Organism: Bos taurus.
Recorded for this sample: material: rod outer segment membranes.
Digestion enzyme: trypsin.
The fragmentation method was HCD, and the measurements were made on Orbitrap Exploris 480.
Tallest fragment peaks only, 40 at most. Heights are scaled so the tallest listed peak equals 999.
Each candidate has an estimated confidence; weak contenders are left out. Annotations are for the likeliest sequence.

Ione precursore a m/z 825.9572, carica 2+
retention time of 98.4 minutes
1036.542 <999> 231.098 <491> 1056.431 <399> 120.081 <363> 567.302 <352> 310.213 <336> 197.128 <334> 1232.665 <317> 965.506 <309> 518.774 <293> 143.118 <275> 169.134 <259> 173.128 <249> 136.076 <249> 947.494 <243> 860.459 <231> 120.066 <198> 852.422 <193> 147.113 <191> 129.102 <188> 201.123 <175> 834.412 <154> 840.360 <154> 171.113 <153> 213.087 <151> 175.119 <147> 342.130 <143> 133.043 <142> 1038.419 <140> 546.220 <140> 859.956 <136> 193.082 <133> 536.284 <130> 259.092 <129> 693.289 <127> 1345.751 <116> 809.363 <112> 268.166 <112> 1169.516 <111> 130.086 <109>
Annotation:
143.118 → a2
171.113 → b2
193.082 → y2
268.166 → int(APV)
310.213 → int(PVL)
518.774 → b10(2+)
536.284 → b5
567.302 → b11(2+)
834.412 → b8-H2O
852.422 → b8
947.494 → b9-H2O
965.506 → b9
1036.542 → b10
1232.665 → b12
1345.751 → b13
Proposed sequence: AVDHINTTIAPVLISS
Certainty: very high, 99%
Modifications: none | Calculated mass: 1649.8988 Da | Mass error: +0.6 ppm | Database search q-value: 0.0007 | Source protein: phosphopyruvate hydratase (ENO2, A6QR19) | Organism: Bos taurus | Measured neutral mass: 1649.900 Da | Peptide ends: one end was not made by the enzyme